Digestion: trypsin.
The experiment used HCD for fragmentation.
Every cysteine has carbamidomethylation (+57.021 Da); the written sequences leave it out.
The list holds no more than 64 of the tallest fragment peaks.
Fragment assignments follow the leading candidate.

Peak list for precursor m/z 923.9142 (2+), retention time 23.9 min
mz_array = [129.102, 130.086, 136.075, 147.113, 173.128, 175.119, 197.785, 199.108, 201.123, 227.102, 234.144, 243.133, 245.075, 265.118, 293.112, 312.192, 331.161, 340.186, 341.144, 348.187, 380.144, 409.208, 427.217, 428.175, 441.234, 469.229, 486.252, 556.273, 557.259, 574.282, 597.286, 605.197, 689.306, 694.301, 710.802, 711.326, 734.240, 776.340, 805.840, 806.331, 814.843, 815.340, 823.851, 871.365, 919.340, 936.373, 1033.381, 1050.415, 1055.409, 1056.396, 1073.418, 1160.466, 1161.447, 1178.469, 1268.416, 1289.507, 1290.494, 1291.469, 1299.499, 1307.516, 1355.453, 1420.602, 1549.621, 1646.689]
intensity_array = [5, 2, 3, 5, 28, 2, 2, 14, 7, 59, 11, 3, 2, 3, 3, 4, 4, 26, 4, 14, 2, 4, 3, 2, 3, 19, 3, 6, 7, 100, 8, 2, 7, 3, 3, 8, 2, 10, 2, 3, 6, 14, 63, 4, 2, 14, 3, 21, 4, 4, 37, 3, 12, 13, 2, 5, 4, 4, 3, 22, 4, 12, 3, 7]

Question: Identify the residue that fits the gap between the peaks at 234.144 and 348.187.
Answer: A gap of 114.043 fits asparagine (N), residue mass 114.043.

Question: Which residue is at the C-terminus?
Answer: K, lysine.

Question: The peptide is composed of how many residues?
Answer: 16 residues.

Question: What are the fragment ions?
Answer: {"y5": 574.282, "y14^2": 823.851, "int(PE)": 227.102, "a2": 173.128, "int(IPE)": 340.186, "y11": 1307.516, "y9": 1050.415, "int(PEIE)": 469.229, "int(PE-28)": 199.108, "y14-17^2": 815.340, "y8": 936.373, "y3": 348.187, "y10": 1178.469, "y12": 1420.602, "y10-17": 1161.447, "y2": 234.144, "y7": 776.340, "int(PEIEQ)": 597.286, "int(PEIEQN)": 711.326, "y14": 1646.689, "y5-17": 557.259, "b2": 201.123, "y6": 689.306, "y14-18^2": 814.843, "y5-18": 556.273, "y1": 147.113, "y11-18": 1289.507, "y1-18": 129.102, "y11-17": 1290.494, "int(PEN)": 341.144, "y3-17": 331.161, "b4-18": 409.208, "b4": 427.217, "y9-17": 1033.381, "y12^2": 710.802, "int(EI)": 243.133, "y10-18": 1160.466, "y1-17": 130.086, "y8-17": 919.340, "int(PENS)": 428.175}

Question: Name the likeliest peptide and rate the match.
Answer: SIPEIEQNCSDPENSK
Conf.: confident

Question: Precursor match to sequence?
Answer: The expected m/z is 923.9098, making the error +4.7 ppm.